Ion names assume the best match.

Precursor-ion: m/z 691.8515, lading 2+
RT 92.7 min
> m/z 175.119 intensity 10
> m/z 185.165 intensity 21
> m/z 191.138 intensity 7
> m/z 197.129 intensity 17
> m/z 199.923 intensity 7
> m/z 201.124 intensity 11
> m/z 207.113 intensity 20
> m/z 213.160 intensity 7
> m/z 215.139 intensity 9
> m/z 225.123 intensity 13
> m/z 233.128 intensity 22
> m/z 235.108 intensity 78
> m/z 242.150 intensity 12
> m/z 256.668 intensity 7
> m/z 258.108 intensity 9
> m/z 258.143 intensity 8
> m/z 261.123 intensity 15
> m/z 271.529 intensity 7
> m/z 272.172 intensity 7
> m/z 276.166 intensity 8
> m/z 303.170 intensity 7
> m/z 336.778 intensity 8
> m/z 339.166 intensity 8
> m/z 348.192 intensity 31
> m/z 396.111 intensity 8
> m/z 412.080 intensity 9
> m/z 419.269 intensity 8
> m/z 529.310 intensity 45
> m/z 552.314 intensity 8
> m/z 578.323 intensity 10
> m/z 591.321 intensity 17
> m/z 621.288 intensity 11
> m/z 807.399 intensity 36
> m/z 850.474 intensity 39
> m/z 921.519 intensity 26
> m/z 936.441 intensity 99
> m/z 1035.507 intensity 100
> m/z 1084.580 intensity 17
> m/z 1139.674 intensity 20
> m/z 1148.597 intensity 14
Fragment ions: 175.119 = y1, 276.166 = y2, 529.310 = y5, 807.399 = y7, 936.441 = y8, 1035.507 = y9, 1148.597 = y10, 235.108 = b2, 348.192 = b3, 207.113 = a2, 185.165 = internal IV-CO, 201.124 = internal VT, 213.160 = internal IV, 233.128 = internal YP-CO, 258.143 = internal GVT, 261.123 = internal YP
Candidate: YAIVEDYPGVTR [99%]
Elemental formula: C63H95N15O20
Monoisotopic mass: 1381.6878 Da
Explained intensity: 64%
Backbone bonds with an ion: 7 of 11
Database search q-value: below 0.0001
Source protein: GTPase Der (der, O67749)
Measured neutral mass: 1381.688 Da
Stretches of unproven order: Y1-A2, D6-Y7, P8-V10

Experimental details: The material is from Aquifex aeolicus. Conditions of this sample: strain: VF5; material: cells; medium: SME mineral medium with H2/CO2 and thiosulfate; time: late exponential phase; extract: soluble fraction. Proteins were proteolysed with trypsin. For these measurements the instrument was Q Exactive and fragmentation was done by HCD.